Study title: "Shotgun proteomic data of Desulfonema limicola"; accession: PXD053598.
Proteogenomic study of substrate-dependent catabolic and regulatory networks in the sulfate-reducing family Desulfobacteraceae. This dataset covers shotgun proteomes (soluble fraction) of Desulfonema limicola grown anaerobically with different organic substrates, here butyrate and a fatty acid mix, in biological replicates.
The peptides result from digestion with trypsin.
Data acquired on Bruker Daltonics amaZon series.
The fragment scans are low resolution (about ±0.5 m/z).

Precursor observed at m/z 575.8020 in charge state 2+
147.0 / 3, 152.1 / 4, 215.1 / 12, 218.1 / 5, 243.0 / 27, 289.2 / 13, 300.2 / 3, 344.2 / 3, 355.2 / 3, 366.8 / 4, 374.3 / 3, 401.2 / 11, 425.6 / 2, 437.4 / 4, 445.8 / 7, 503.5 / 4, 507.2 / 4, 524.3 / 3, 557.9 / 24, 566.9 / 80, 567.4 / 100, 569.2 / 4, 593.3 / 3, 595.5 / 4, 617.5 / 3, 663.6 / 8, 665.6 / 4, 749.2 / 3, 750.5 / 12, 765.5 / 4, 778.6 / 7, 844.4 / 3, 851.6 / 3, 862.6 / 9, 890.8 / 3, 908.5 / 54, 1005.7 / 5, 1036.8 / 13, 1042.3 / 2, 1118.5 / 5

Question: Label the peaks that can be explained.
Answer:
mz,ion
147.0,y1
218.1,y2
289.2,y3
503.5,y5
663.6,y6
750.5,y7
851.6,y8
908.5,y9
243.0,b2
300.2,b3
401.2,b4
749.2,b7
862.6,b8
844.4,b8-H2O
215.1,a2
566.9,prec-H2O²⁺

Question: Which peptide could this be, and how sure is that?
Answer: LEGTSC[Carbamidomethyl]TIAAK
Assignment confidence: 99%
Other possibilities: nothing close

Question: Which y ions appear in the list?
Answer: y1, y2, y3, y5, y6, y7, y8 and y9.

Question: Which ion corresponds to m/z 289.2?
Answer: m/z 289.2 is identified as y3, representing the last 3 residues (AAK), charge 1+.

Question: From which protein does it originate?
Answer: Large ribosomal subunit protein bL9 (rplI, A0A975GGI1), residues 72 to 82.

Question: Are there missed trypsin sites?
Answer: No, none.